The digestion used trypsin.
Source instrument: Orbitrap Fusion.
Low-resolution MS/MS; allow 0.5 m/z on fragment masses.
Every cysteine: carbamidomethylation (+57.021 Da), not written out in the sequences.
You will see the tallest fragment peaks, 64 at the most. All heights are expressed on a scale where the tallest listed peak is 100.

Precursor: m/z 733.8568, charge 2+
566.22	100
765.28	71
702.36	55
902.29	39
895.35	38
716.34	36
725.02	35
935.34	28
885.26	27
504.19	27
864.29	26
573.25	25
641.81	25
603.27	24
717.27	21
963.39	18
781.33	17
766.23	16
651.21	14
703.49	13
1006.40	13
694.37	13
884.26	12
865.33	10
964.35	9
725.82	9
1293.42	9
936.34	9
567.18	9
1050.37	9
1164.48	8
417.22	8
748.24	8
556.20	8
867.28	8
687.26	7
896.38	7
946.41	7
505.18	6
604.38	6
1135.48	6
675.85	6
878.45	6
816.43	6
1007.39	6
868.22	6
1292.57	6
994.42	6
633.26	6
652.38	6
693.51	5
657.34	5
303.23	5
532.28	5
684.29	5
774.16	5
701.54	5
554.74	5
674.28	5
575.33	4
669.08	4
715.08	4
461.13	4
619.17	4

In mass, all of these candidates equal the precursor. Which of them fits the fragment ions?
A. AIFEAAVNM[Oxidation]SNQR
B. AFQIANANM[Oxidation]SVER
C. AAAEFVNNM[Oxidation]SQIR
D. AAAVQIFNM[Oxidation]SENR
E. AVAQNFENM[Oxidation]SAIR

Choice A (AIFEAAVNM[Oxidation]SNQR).

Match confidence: 99%
Fragment assignments:
ion	m/z
y(2)	303.23
y(3)	417.22
b(4)	461.13
y(4)	504.19
y(4) M+1	505.18
b(5)	532.28
a(6)	575.33
b(6)	603.27
b(6) M+1	604.38
y(5)-H2O	633.26
y(11)²⁺	641.81
y(5)	651.21
y(5) M+1	652.38
a(7)	674.28
b(7)-H2O	684.29
b(7)	702.36
b(7) M+1	703.49
precursor-H2O²⁺	725.02
y(6)-NH3	748.24
y(6)	765.28
y(6) M+1	766.23
b(8)	816.43
y(7)	864.29
y(7) M+1	865.33
y(8)	935.34
y(8) M+1	936.34
b(9)-NH3	946.41
b(9)	963.39
b(9) M+1	964.35
y(9)	1006.40
y(9) M+1	1007.39
b(10)	1050.37
y(10)	1135.48
b(11)	1164.48
b(12)	1292.57